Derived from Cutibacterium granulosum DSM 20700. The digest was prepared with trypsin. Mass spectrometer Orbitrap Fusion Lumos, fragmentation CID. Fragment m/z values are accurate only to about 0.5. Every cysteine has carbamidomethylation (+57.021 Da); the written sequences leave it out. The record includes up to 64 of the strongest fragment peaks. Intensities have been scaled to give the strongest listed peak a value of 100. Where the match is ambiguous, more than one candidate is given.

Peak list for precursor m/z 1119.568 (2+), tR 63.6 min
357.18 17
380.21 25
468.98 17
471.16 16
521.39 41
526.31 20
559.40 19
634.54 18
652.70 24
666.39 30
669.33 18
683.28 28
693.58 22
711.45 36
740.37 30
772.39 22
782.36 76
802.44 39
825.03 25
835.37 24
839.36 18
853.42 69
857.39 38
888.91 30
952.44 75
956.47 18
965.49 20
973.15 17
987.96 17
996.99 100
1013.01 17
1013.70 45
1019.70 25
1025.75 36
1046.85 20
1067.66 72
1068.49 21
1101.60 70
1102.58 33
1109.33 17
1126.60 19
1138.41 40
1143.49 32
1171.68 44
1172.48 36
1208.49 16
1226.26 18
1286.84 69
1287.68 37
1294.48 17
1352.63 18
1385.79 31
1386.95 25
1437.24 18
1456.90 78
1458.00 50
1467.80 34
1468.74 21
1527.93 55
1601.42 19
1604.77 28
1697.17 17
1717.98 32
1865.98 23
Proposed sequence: IVDMN[Deamidated]HAAVDASLEHLFQVK (more likely than not)
Matched peaks:
357.18 → y3-17
521.39 → y4
634.54 → y5
683.28 → a6
693.58 → y12(2+) or b6-18
711.45 → b6
782.36 → b7
835.37 → b8-18
853.42 → b8
952.44 → b9
956.47 → y17(2+)
1013.70 → y8
1046.85 → b19(2+)
1067.66 → b10
1068.49 → b10+i
1138.41 → b11
1171.68 → y10
1208.49 → b12-17
1286.84 → y11
1287.68 → y11+i
1385.79 → y12
1386.95 → y12+i
1456.90 → y13
1458.00 → y13+i
1467.80 → b14
1468.74 → b14+i
1527.93 → y14
1604.77 → b15
1717.98 → b16